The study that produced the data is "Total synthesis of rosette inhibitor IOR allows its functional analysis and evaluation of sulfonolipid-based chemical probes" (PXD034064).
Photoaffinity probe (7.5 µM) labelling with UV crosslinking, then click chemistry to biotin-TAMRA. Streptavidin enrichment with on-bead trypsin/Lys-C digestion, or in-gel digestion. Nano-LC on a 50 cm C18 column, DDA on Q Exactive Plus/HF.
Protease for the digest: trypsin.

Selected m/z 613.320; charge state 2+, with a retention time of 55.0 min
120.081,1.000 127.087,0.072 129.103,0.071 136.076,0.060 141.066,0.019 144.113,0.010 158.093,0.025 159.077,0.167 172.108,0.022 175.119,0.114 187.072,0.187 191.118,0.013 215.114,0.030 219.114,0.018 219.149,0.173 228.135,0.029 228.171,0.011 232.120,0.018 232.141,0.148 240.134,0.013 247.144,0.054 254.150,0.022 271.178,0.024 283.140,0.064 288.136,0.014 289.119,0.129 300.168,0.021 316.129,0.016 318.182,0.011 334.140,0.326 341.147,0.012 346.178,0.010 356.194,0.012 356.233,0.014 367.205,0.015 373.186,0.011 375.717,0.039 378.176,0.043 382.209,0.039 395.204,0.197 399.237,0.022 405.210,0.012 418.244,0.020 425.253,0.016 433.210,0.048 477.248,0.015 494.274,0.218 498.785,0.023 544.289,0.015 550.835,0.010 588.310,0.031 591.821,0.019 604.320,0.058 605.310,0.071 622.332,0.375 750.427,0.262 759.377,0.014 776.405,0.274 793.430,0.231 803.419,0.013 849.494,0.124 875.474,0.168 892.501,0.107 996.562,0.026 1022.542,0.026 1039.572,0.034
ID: DAFVK(carb)QVYGR (confidence 90%)
PTMs: carbamylation on K5
Chemical formula: C55H84N16O16
Calculated monoisotopic mass: 1224.6251 Da
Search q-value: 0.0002
Protein match: Myosin-VIIa (PTSG_01118, F2U0V3)
Species: Salpingoeca rosetta
Order taken from the database: D1-A2
Fragment annotation: 175.119 y1 | 232.141 y2 | 395.204 y3 | 494.274 y4 | 622.332 y5 | 793.430 y6 | 892.501 y7 | 1039.572 y8 | 187.072 b2 | 334.140 b3 | 433.210 b4 | 158.093 y1-NH3 | 215.114 y2-NH3 | 378.176 y3-NH3 | 477.248 y4-NH3 | 605.310 y5-NH3 | 776.405 y6-NH3 | 875.474 y7-NH3 | 1022.542 y8-NH3 | 316.129 b3-H2O | 159.077 a2 | 191.118 int(AF-CO) | 219.114 int(AF) | 219.149 int(FV-CO) | 228.135 int(QV) | 247.144 int(FV) | 271.178 int(VK(carb)) | 300.168 int(K(carb)Q) | 318.182 int(AFV) | 399.237 int(VK(carb)Q) | 418.244 int(FVK(carb)) | 120.081 immonium F | 136.076 immonium Y